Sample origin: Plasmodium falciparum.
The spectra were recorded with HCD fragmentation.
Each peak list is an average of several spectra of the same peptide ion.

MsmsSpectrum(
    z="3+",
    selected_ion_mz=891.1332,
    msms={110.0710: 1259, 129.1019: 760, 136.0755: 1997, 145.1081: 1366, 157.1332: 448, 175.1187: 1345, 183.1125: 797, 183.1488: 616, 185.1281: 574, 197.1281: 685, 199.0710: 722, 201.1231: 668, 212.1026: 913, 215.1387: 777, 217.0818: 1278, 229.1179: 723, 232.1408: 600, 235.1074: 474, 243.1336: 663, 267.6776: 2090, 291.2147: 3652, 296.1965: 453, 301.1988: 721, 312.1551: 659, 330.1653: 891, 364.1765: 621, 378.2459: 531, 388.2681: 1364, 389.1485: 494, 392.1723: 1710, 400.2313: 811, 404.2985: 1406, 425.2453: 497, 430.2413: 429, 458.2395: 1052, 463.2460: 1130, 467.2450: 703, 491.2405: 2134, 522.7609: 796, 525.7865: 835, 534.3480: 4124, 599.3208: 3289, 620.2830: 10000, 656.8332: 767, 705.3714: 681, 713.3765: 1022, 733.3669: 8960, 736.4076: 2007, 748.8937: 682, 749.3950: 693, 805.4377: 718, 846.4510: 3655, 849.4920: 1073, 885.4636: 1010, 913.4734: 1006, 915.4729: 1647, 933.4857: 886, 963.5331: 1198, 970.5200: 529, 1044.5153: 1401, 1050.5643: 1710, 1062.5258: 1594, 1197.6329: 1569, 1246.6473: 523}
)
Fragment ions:
175.1187  y(1)
534.3480  y(3)
267.6776  y(3)++
736.4076  y(5)
849.4920  y(6)
425.2453  y(6)++
963.5331  y(7)
1050.5643  y(8)
525.7865  y(8)++
1197.6329  y(9)
599.3208  y(9)++
656.8332  y(10)++
713.3765  y(11)++
748.8937  y(12)++
805.4377  y(13)++
913.4734  y(15)++
232.1408  b(1)
392.1723  b(2)
491.2405  b(3)
620.2830  b(4)
733.3669  b(5)
846.4510  b(6)
933.4857  b(7)
1062.5258  b(8)
1246.6473  b(10)
915.4729  b(7)-H2O
1044.5153  b(8)-H2O
364.1765  a(2)
463.2460  a(3)
705.3714  a(5)
885.4636  precursor-NH3+++
157.1332  int(LA-CO)
183.1125  int(IS-H2O)
185.1281  int(LA)
199.0710  int(SE-H2O)
201.1231  int(IS)
215.1387  int(EL-CO)
217.0818  int(SE)
229.1179  int(VE)
235.1074  int(FS)
243.1336  int(EL)
312.1551  int(ISE-H2O)
330.1653  int(ISE)
389.1485  int(C[Carbamidomethyl]VE)
145.1081  tag ion
749.3950  y(12)++ 13C
Assignment: [iTRAQ4plex]-SC[Carbamidomethyl]VELISELALDFSNLSDSK[iTRAQ4plex]R
Probability correct: 99%
Lower-ranked matches: none in contention
Modified residues: an iTRAQ 4-plex tag on the N-terminus, carbamidomethylation on C2 and an iTRAQ 4-plex tag on K20
Molecular formula: C109[13C]6H191N29[15N]2O39S
Monoisotopic mass: 2670.3778 Da
Order taken from the database: S17-D18, S19-K20